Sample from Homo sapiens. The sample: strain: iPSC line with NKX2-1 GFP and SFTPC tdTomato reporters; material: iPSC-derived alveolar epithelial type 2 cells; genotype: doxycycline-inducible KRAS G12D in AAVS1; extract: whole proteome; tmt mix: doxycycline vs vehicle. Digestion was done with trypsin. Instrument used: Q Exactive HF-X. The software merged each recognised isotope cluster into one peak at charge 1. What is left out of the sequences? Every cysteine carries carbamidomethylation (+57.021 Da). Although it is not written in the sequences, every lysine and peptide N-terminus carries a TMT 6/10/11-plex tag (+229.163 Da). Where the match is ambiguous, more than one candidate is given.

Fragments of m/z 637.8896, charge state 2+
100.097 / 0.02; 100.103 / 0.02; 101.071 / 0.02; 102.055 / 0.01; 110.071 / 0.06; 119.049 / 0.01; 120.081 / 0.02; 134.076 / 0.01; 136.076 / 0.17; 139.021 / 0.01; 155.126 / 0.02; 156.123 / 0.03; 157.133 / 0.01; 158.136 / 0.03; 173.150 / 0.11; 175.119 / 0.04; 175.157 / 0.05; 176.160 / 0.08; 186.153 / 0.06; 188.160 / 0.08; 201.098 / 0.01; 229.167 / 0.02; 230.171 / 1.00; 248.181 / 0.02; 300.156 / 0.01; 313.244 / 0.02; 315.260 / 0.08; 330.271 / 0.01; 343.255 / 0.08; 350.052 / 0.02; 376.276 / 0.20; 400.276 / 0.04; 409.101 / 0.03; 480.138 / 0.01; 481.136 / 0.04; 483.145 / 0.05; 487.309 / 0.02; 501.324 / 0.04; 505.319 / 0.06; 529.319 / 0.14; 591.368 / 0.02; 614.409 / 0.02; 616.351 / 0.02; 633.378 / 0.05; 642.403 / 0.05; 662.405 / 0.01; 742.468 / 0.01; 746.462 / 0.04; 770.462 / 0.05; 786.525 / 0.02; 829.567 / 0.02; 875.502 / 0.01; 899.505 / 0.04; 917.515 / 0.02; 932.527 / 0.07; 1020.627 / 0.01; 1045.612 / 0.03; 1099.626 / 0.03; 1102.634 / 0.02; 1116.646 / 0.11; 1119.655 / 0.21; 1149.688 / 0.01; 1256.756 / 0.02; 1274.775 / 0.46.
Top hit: LGELQEK
Probability: 99%
Chemical formula: C51[13C]8H101N11[15N]2O17 | Mass error: -0.1 ppm | Intensity explained: 61% | Backbone bonds with an ion: 6 of 6 | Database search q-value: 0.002 | Protein match: Golgin subfamily A member 2 (GOLGA2, Q08379) | Protein's organism: Homo sapiens | Observed mass: 1273.765 Da | Order not fixed by the main ion series: none
Matched peaks:
100.097 / 0.02 [?]; 100.103 / 0.02 [?]; 101.071 / 0.02 [immonium Q]; 102.055 / 0.01 [immonium E]; 110.071 / 0.06 [?]; 119.049 / 0.01 [?]; 120.081 / 0.02 [?]; 134.076 / 0.01 [?]; 136.076 / 0.17 [?]; 139.021 / 0.01 [?]; 155.126 / 0.02 [?]; 156.123 / 0.03 [?]; 157.133 / 0.01 [?]; 158.136 / 0.03 [?]; 173.150 / 0.11 [?]; 175.119 / 0.04 [?]; 175.157 / 0.05 [?]; 176.160 / 0.08 [?]; 186.153 / 0.06 [?]; 188.160 / 0.08 [?]; 201.098 / 0.01 [?]; 229.167 / 0.02 [?]; 230.171 / 1.00 [intact tag]; 248.181 / 0.02 [?]; 300.156 / 0.01 [GEL internal]; 313.244 / 0.02 [?]; 315.260 / 0.08 [a1]; 330.271 / 0.01 [?]; 343.255 / 0.08 [b1]; 350.052 / 0.02 [?]; 376.276 / 0.20 [y1]; 400.276 / 0.04 [b2]; 409.101 / 0.03 [?]; 480.138 / 0.01 [?]; 481.136 / 0.04 [?]; 483.145 / 0.05 [?]; 487.309 / 0.02 [y2-18]; 501.324 / 0.04 [a3]; 505.319 / 0.06 [y2]; 529.319 / 0.14 [b3]; 591.368 / 0.02 [?]; 614.409 / 0.02 [a4]; 616.351 / 0.02 [y3-17]; 633.378 / 0.05 [y3]; 642.403 / 0.05 [b4]; 662.405 / 0.01 [?]; 742.468 / 0.01 [a5]; 746.462 / 0.04 [y4]; 770.462 / 0.05 [b5]; 786.525 / 0.02 [?]; 829.567 / 0.02 [?]; 875.502 / 0.01 [y5]; 899.505 / 0.04 [b6]; 917.515 / 0.02 [?]; 932.527 / 0.07 [y6]; 1020.627 / 0.01 [?]; 1045.612 / 0.03 [?]; 1099.626 / 0.03 [?]; 1102.634 / 0.02 [?]; 1116.646 / 0.11 [?]; 1119.655 / 0.21 [?]; 1149.688 / 0.01 [?]; 1256.756 / 0.02 [?]; 1274.775 / 0.46 [precursor].